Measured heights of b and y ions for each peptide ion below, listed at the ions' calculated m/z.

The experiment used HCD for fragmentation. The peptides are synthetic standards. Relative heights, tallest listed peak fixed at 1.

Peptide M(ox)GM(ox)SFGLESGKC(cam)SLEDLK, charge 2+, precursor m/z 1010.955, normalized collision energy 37
147.113   0.680 y1
205.064   0.827 b2
260.197   1.000 y2
352.100   0.572 b3
375.224   0.446 y3
439.132   0.162 b4
504.266   0.345 y4
617.350   0.174 y5
633.306   0.146 y11²⁺
643.221   0.064 b6
689.848   0.054 y12²⁺
704.383   0.346 y6
791.893   0.049 y14²⁺
835.409   0.049 y15²⁺
864.413   0.452 y7
992.508   0.202 y8
1049.530   0.389 y9
1136.562   0.557 y10
1265.604   0.382 y11
1378.688   0.113 y12
1435.710   0.472 y13
1582.778   0.142 y14
1669.810   0.120 y15

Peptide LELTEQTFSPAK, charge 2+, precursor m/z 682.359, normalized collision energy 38
147.113   0.193 y1
218.150   0.132 y2
243.134   1.000 b2
315.203   0.756 y3
356.218   0.050 b3
402.235   0.419 y4
454.230   0.024 y8²⁺
457.266   0.015 b4
549.303   0.128 y5
586.308   0.018 b5
650.351   0.209 y6
778.409   0.128 y7
907.452   0.170 y8
1008.500   0.218 y9
1121.584   0.117 y10
1250.626   0.038 y11

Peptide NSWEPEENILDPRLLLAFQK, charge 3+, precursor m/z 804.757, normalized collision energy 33
147.113   0.075 y1
202.082   0.210 b2
275.171   0.076 y2
388.162   0.472 b3
422.240   0.123 y3
493.277   0.096 y4
517.204   0.115 b4
543.345   0.824 y9²⁺
606.361   0.045 y5
657.401   0.024 y11²⁺
713.943   0.014 y12²⁺
770.964   0.069 y13²⁺
835.485   0.105 y14²⁺
900.007   0.052 y15²⁺
948.533   1.000 y16²⁺
1013.054   0.138 y17²⁺
1085.683   0.840 y9
1106.094   0.046 y18²⁺
1200.710   0.050 y10
1313.794   0.045 y11
1540.921   0.025 y13

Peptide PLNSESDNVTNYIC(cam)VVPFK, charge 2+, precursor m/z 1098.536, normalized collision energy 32
147.113   0.108 y1
211.144   0.167 b2
294.181   0.147 y2
325.187   0.193 b3
391.234   1.000 y3
412.219   0.061 b4
490.302   0.197 y4
541.262   0.087 b5
589.371   0.034 y5
628.294   0.024 b6
743.321   0.102 b7
749.401   0.140 y6
857.364   0.079 b8
862.486   0.051 y7
956.432   0.082 b9
1025.549   0.037 y8
1057.480   0.025 b10
1139.592   0.050 y9
1171.523   0.043 b11
1240.639   0.120 y10
1334.586   0.058 b12
1339.708   0.035 y11
1447.670   0.019 b13
1453.751   0.035 y12
1568.778   0.021 y13

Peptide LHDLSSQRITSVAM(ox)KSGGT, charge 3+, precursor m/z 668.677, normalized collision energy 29
120.066   0.019 y1
177.087   0.020 y2
251.150   1.000 b2
321.140   0.021 y4
334.158   0.007 y7²⁺
366.177   0.322 b3
383.692   0.005 y8²⁺
449.235   0.102 y5
469.246   0.048 b8²⁺
479.261   0.063 b4
525.788   0.045 b9²⁺
534.274   0.006 y11²⁺
566.293   0.027 b5
576.312   0.072 b10²⁺
596.271   0.040 y6
612.324   0.007 y12²⁺
619.828   0.055 b11²⁺
653.325   0.017 b6
667.308   0.084 y7
676.354   0.015 y13²⁺
704.881   0.093 b13²⁺
719.870   0.079 y14²⁺
763.386   0.183 y15²⁺
766.376   0.016 y8
778.398   0.041 b14²⁺
781.384   0.011 b7
819.928   0.194 y16²⁺
842.446   0.012 b15²⁺
853.408   0.039 y9
877.441   0.720 y17²⁺
914.473   0.013 b17²⁺
945.971   0.023 y18²⁺
954.456   0.024 y10